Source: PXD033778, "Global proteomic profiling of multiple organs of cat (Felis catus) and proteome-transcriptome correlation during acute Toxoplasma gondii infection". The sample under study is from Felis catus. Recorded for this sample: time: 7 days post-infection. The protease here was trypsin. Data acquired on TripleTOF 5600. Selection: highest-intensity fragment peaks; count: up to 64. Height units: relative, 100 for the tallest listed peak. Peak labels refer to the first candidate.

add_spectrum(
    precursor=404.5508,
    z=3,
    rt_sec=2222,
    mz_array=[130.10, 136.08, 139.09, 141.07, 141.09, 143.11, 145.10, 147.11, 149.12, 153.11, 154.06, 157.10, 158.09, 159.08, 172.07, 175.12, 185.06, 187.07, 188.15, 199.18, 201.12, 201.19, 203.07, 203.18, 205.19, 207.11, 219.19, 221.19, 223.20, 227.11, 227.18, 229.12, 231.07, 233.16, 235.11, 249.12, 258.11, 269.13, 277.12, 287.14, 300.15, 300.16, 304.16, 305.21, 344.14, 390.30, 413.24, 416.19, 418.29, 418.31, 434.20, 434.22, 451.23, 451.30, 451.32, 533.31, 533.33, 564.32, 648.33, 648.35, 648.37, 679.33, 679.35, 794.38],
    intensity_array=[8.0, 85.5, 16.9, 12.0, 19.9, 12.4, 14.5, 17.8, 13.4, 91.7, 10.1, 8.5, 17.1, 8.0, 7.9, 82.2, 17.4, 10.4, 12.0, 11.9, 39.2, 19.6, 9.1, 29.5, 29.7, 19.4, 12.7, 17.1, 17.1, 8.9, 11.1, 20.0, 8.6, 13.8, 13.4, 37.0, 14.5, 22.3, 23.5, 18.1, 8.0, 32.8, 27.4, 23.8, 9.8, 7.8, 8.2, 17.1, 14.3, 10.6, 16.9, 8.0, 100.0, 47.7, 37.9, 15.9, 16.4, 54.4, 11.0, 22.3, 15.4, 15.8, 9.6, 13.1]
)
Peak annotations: 175.12 = y1, 304.16 = y2, 451.23 = y3, 564.32 = y4, 679.33 = y5, 794.38 = y6, 418.29 = b1, 533.33 = b2, 648.35 = b3, 158.09 = y1-NH3, 287.14 = y2-NH3, 434.20 = y3-NH3, 390.30 = a1, 344.14 = internal-DDI
Proposed peptide: [iTRAQ8plex]-IDDIFER (prob. 75%); else [iTRAQ8plex]-IDDLFER (prob. 20%)